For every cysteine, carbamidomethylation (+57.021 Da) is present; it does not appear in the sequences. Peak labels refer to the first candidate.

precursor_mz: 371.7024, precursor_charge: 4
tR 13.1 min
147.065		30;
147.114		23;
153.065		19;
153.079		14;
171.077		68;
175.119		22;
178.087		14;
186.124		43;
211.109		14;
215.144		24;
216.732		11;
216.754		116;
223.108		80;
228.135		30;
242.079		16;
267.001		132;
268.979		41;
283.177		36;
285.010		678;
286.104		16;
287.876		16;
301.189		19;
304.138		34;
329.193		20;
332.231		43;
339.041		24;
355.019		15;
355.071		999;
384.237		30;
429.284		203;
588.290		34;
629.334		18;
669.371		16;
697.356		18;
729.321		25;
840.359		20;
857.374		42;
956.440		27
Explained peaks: {"y1": 147.114, "y3": 332.231, "y4": 429.284, "y4^2": 215.144, "b2": 228.135, "b3": 384.237, "b6": 697.356, "b9": 956.440, "b2-NH3": 211.109, "a6": 669.371}
Best candidate: VQRPSEGSDVPGKK
Conf.: 90%
Theoretical neutral mass: 1482.7791 Da
Mass error: +1.0 ppm
Share of listed intensity explained: 14%
Bonds covered: 7 of 13
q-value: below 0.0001
From protein: Transport and Golgi organization protein 1 homolog (MIA3, Q0VC16)
Protein positions: 818-831
Taxon: Bos taurus
Measured neutral mass: 1482.780 Da
Residues whose order the peaks leave open: V1-Q2, P4-E6, G7-D9, G12-K13

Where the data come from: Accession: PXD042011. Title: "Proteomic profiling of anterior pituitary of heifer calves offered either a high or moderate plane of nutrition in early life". The analysed material came from Bos taurus. Sample details: material: anterior pituitary; time: 21 weeks of age. The peptides come from proteins digested with trypsin. Measured on Q Exactive HF (HCD).